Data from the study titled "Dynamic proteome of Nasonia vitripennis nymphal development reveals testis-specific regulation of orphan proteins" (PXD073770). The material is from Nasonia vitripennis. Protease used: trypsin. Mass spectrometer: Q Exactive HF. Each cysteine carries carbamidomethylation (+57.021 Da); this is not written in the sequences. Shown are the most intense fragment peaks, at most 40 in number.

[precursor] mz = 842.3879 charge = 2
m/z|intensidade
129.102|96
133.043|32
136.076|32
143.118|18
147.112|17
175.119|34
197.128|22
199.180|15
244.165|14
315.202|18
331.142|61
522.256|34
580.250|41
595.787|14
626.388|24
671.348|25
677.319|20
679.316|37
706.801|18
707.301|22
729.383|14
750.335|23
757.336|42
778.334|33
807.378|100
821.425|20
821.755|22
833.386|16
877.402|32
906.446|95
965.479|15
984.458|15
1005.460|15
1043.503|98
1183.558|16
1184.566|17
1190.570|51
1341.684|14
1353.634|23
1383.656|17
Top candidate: GICYFHVQVSCASR
Match probability: 99%
Mods: only the fixed ones
Calculated mass: 1682.7657 Da
Error: -2.7 ppm
Explained intensity: 67%
Cleavages seen: 9 of 13
From protein: Peptidase M20 dimerisation domain-containing protein (A0A7M7HCK2)
Protein's organism: Nasonia vitripennis
Residues whose order the peaks leave open: G1-I2, S10-S13
Labelled peaks:
- y1, 175.119
- y5, 580.250
- y6, 679.316
- y7, 807.378
- y8, 906.446
- y9, 1043.503
- y9^2, 522.256
- y10, 1190.570
- y10^2, 595.787
- y11, 1353.634
- y11^2, 677.319
- y12^2, 757.336
- b3, 331.142
- b6, 778.334
- b7, 877.402
- b8, 1005.460
- a2, 143.118
- a6, 750.335
- precursor-H2O^2, 833.386
- C(cam) immonium, 133.043
- Y immonium, 136.076